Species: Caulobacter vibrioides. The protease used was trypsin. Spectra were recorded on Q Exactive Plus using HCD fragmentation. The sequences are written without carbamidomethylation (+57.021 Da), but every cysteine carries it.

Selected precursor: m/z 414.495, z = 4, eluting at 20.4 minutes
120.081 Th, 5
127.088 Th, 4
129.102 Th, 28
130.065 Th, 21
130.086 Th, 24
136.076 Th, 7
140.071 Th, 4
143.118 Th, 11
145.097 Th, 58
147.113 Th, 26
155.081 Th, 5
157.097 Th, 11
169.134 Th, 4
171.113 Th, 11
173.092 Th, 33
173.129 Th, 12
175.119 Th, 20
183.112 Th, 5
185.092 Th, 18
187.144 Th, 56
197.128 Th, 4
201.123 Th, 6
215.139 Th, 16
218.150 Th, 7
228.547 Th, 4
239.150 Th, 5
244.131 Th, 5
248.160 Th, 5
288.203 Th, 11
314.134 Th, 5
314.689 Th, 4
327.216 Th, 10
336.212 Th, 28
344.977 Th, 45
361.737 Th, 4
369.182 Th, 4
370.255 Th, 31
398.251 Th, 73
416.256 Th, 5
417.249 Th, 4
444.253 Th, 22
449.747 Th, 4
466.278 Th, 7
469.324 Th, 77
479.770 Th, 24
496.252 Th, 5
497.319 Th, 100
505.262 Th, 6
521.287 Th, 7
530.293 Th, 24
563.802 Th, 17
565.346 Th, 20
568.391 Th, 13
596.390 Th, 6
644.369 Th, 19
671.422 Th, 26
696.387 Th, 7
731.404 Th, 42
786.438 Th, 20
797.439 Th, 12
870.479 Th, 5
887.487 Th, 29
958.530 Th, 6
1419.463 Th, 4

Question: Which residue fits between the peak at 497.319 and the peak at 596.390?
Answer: Observed 99.071, residue mass 99.068, matched to valine (V).

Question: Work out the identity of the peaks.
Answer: y1+ 147.11, y2+ 248.16, y4+ 416.26, y6+ 671.42, y6++ 336.21, y7+ 786.44, y8+ 887.49, y8++ 444.25, y9+ 958.53, y9++ 479.77, y10++ 530.29, b3+ 327.22, b4+ 398.25, b5+ 497.32, b6+ 596.39, y1-H2O+ 129.10, y1-NH3+ 130.09, y8-NH3+ 870.48, y10-H2O++ 521.29, b2-NH3++ 127.09, a4+ 370.26, a5+ 469.32, a6+ 568.39

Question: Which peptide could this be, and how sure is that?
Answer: RLGAVVTATDVRPATK, 99%

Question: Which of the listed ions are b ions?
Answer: b3, b4, b5 and b6.

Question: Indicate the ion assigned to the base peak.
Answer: m/z 497.319 is identified as b5+, representing the first 5 residues (RLGAV), charge 1+.

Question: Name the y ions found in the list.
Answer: y1, y2, y4, y6, y7, y8, y9 and y10.

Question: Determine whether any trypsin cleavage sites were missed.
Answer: The sequence shows 1: after R1.